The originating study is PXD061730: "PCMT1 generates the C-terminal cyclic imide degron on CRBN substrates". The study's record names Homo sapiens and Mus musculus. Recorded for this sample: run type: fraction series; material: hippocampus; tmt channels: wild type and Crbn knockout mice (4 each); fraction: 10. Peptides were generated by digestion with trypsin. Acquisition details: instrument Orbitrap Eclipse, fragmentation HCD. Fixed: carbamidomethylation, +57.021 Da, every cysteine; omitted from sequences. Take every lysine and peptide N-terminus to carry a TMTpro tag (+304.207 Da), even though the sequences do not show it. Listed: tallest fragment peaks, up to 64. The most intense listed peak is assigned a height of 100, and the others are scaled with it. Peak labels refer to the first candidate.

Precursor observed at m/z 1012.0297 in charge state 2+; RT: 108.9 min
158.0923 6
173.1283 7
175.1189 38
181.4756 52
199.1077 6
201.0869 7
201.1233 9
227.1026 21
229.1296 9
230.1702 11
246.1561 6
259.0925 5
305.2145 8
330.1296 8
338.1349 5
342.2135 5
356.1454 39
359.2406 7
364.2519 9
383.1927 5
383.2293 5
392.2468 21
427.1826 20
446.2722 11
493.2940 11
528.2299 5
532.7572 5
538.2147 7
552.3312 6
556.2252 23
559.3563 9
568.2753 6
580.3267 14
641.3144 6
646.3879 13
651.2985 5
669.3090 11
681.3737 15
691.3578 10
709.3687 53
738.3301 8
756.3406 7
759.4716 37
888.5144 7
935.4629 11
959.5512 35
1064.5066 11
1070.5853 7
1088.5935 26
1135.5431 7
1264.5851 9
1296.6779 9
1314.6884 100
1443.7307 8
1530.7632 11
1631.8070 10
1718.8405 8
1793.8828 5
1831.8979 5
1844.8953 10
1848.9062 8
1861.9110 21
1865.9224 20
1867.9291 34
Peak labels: 158.0923 (y1-NH3) | 173.1283 (int(LS-CO)) | 175.1189 (y1) | 199.1077 (int(EP-CO)) | 201.0869 (int(EA)) | 201.1233 (int(LS)) | 227.1026 (int(EP)) | 229.1296 (y2-NH3) | 246.1561 (y2) | 259.0925 (int(EE)) | 305.2145 (cleaved tag) | 330.1296 (int(EEA)) | 338.1349 (int(EPE-H2O)) | 342.2135 (y3-NH3) | 356.1454 (int(EPE)) | 359.2406 (y3) | 364.2519 (a1) | 392.2468 (b1) | 427.1826 (int(PEEA)) | 446.2722 (y4) | 493.2940 (b2) | 552.3312 (a3) | 556.2252 (int(PEEAE)) | 559.3563 (y5) | 580.3267 (b3) | 646.3879 (y6) | 669.3090 (int(PEEAEL)) | 681.3737 (a4) | 691.3578 (b4-H2O) | 709.3687 (b4) | 759.4716 (y7) | 888.5144 (y8) | 935.4629 (b6) | 959.5512 (y9) | 1064.5066 (b7) | 1070.5853 (y10-H2O) | 1088.5935 (y10) | 1135.5431 (b8) | 1264.5851 (b9) | 1296.6779 (y12-H2O) | 1314.6884 (y12) | 1443.7307 (y13) | 1530.7632 (y14) | 1631.8070 (y15)
Putative peptide: STSEPEEAELSLSLAR
Estimated probability: 99%
Calculated mass: 2022.0442 Da; Precursor error: +0.3 ppm; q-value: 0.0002; Source protein: LysM and putative peptidoglycan-binding domain-containing protein 2 (Lysmd2, Q9D7V2); Position in protein: 31-46; Species: Mus musculus; Measured neutral mass: 2022.045 Da